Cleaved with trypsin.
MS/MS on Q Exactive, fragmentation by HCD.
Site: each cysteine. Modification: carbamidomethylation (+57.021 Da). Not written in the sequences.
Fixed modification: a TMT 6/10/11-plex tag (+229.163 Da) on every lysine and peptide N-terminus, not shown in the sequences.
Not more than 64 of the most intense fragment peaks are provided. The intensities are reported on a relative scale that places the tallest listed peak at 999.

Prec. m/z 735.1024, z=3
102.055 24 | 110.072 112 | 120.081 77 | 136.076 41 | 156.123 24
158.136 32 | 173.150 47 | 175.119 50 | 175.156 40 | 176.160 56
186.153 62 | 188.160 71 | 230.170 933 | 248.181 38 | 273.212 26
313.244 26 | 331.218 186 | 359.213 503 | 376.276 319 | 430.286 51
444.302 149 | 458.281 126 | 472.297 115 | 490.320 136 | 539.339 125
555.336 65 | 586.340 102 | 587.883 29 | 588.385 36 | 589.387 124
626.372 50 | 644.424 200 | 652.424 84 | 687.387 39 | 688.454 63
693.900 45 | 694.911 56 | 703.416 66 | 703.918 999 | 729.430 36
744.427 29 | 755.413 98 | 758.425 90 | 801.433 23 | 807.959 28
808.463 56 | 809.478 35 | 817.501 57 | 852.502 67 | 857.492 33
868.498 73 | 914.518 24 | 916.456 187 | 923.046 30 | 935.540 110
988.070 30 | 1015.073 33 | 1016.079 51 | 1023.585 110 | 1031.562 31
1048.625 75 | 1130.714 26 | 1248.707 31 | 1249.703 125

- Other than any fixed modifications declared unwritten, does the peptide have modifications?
  None.

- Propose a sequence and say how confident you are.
  - EVQTNDLKEVVNK (confidence 99%)

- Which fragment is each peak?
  [(102.055, "Imm-E"), (230.170, "cleaved tag"), (331.218, "a1"), (359.213, "b1"), (376.276, "y1"), (430.286, "a2"), (458.281, "b2"), (490.320, "y2"), (586.340, "b3"), (587.883, "y6²⁺"), (588.385, "y6²⁺ iso1"), (589.387, "y3"), (644.424, "y7²⁺"), (687.387, "b4"), (688.454, "y4"), (693.900, "b8²⁺"), (729.430, "precursor-NH3³⁺"), (758.425, "b9²⁺"), (801.433, "b5"), (807.959, "b10²⁺"), (809.478, "y10²⁺"), (817.501, "y5"), (857.492, "b11²⁺"), (914.518, "b12²⁺"), (916.456, "b6"), (923.046, "y12²⁺")]